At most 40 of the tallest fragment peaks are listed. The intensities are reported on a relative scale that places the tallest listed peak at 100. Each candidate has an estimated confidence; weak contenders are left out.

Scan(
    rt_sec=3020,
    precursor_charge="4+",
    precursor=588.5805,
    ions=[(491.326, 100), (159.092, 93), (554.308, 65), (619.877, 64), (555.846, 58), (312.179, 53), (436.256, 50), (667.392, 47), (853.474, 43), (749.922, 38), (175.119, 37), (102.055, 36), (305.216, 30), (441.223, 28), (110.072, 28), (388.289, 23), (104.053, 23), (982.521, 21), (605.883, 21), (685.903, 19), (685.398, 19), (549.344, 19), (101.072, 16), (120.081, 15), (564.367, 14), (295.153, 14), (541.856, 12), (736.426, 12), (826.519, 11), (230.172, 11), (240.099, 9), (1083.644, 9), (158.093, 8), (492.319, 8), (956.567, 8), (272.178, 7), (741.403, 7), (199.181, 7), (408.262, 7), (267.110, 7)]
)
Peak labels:
175.119,y1+
312.179,y2+
441.223,y3+
554.308,y4+
667.392,y5+
853.474,y6+
982.521,y7+
436.256,b1+
549.344,b2+
491.326,b3++
555.846,b4++
619.877,b5++
685.398,b6++
749.922,b7++
158.093,y1-NH3+
295.153,y2-NH3+
741.403,b7-NH3++
408.262,a1+
267.110,internal EH
101.072,immonium Q
102.055,immonium E
104.053,immonium M
110.072,immonium H
159.092,immonium W
305.216,whole tag
685.903,b6++ 13C
Putative peptide: [TMTpro]-MIK[TMTpro]EQMEWLIEHR
Certainty: almost certain
Calculated mass: 2350.2787 Da | Mass error: +6.0 ppm | Share of listed intensity explained: 85% | Backbone bonds with an ion: 12 of 12 | From protein: Cullin-5 (Cul5, Q9D5V5) | Residues: 752-764 | Order not fixed by the main ion series: none

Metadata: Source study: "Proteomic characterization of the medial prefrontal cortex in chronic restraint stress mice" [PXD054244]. Species sampled: Mus musculus. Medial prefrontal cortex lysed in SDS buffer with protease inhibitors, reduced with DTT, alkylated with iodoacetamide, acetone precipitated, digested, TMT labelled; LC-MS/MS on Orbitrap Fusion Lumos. Sample details: material: medial prefrontal cortex. Peptides were produced with trypsin as the protease. Instrument of acquisition: Orbitrap Fusion Lumos.